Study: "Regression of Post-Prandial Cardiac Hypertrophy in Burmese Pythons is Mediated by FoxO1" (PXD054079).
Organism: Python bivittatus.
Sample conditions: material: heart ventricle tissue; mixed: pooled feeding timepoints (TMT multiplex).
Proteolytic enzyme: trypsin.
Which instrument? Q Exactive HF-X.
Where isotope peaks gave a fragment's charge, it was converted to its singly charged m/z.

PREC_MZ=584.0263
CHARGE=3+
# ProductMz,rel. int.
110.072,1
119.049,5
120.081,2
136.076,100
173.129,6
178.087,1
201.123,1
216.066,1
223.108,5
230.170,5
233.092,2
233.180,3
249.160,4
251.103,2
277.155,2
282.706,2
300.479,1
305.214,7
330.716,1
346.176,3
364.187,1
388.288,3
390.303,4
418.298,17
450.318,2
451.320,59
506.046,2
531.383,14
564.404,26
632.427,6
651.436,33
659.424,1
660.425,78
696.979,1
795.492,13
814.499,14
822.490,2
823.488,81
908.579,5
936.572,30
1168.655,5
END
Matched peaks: 451.320 y1+, 564.404 y2+, 282.706 y2++, 651.436 y3+, 814.499 y4+, 418.298 b1+, 531.383 b2+, 660.425 b3+, 823.488 b4+, 936.572 b5+, 1168.655 b7-H2O+, 390.303 a1+, 632.427 a3+, 795.492 a4+, 908.579 a5+, 173.129 internal SL-CO, 201.123 internal SL, 223.108 internal YS-CO, 233.092 internal YS-H2O, 249.160 internal YL-CO, 251.103 internal YS, 277.155 internal YL, 346.176 internal LYS-H2O, 364.187 internal LYS, 136.076 Y immonium, 305.214 tag ion
Proposed peptide: [TMTpro]-LLEYLYSLK[TMTpro]
Chance of being right: 0.99
Modified residues: a TMTpro tag on the N-terminus and a TMTpro tag on K9
Elemental formula: C72[13C]14H138N12[15N]4O21
Error: -0.2 ppm
Backbone bonds with an ion: 8 of 8
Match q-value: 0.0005
Protein: Protein farnesyltransferase subunit beta (LOC103049019, A0A9F2WIE5)
Protein positions: 129-137
Taxon: Python bivittatus
Neutral mass: 1749.057 Da